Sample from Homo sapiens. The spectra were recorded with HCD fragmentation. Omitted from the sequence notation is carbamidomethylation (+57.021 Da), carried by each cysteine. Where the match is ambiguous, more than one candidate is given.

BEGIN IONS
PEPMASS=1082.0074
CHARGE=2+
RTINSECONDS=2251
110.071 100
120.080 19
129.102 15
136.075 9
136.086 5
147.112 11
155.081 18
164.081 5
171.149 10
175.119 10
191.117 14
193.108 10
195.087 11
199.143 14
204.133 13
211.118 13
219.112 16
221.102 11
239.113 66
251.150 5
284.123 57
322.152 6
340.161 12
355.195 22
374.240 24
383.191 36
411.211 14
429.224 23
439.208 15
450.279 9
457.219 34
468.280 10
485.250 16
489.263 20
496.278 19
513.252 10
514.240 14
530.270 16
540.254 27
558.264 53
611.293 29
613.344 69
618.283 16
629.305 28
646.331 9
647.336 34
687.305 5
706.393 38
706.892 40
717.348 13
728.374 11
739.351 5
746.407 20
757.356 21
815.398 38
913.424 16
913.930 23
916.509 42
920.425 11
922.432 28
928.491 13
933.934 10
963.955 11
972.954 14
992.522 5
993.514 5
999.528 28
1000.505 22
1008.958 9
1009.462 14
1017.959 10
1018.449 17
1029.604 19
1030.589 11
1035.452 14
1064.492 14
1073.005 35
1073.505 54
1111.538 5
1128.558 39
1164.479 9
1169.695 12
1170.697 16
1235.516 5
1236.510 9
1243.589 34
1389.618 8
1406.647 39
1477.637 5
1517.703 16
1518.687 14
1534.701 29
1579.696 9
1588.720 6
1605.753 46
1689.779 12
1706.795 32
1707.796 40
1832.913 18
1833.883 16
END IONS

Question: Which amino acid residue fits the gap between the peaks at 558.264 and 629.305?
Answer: That is a gap of 71.041, so it matches alanine (A) (residue mass 71.037).

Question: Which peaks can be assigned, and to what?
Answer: H immonium at 110.071, y4 at 613.344, TH internal at 239.113, parent-NH3^2+ at 1073.505, b5 at 558.264, y13 at 1605.753, y14 iso1 at 1707.796, y9 at 1128.558, y11 at 1406.647, y6 at 815.398, parent-H2O^2+ at 1073.005, b4 at 457.219, y10 at 1243.589, y14 at 1706.795, b6-H2O at 611.293, y12 at 1534.701, b6 at 629.305, y8 at 999.528, y15^2+ at 922.432, b5-H2O at 540.254, y15-NH3^2+ at 913.930, a4 at 429.224, b7 at 757.356, F immonium at 120.080, y12-NH3 at 1517.703, y15-H2O^2+ at 913.424, b2 at 219.112, a5 at 530.270, y1-H2O at 129.102, b4-H2O at 439.208, b9 at 1035.452, a2 at 191.117, b17^2+ iso1 at 1009.462, y16^2+ at 972.954, y7 at 928.491, TH-CO internal at 211.118, y14-NH3 at 1689.779, THT internal at 340.161, y5 at 728.374, y16-H2O^2+ at 963.955, b8 at 920.425, y1 at 147.112, TH-H2O internal at 221.102, b10 at 1164.479, b17^2+ at 1008.958, y3 at 450.279, Y immonium at 136.075, y11-NH3 at 1389.618, THT-H2O internal at 322.152, y13-NH3 at 1588.720, y9-NH3 at 1111.538, b11 at 1235.516, b7-H2O at 739.351

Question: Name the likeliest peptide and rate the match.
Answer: AFTHTAQYDEAISDYFRK, firm, 99%